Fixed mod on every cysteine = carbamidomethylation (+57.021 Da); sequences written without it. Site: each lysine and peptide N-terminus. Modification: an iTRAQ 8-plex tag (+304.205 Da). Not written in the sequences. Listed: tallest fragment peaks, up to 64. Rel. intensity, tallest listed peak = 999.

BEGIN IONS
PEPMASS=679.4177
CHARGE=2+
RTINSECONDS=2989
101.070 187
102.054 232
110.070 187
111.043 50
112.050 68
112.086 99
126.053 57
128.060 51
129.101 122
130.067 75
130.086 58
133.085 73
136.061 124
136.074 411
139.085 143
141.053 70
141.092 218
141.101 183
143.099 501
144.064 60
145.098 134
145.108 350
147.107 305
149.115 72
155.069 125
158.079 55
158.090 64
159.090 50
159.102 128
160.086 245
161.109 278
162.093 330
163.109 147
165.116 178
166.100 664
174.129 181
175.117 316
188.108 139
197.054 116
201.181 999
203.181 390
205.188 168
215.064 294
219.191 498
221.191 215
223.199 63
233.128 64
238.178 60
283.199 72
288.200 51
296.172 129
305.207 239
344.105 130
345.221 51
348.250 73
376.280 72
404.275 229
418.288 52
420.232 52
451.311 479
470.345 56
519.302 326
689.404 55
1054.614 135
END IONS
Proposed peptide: VDLGAFK (0.90)
Error: -1.3 ppm | Matched intensity: 10% | Backbone bonds with an ion: 4 of 6 | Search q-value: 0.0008 | Source protein: Large ribosomal subunit protein eL6 (RpL6, Q9V9W3) | Residues: 171-177 | Taxon: Drosophila melanogaster
Fragment matches: 376.280 (a1+); 404.275 (b1+); 451.311 (y1+); 519.302 (b2+); 689.404 (b4+)

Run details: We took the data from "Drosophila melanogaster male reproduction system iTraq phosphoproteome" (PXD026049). Sample species: Drosophila melanogaster. Conditions of this sample: material: male reproductive system (testis, accessory gland, ejaculatory duct, ejaculatory bulb); extract: TiO2 phosphopeptide enrichment; mixed conditions: Wolbachia wMel-infected and uninfected males, 3 replicates each. Enzyme used for proteolysis: trypsin. Acquired on Q Exactive HF with HCD.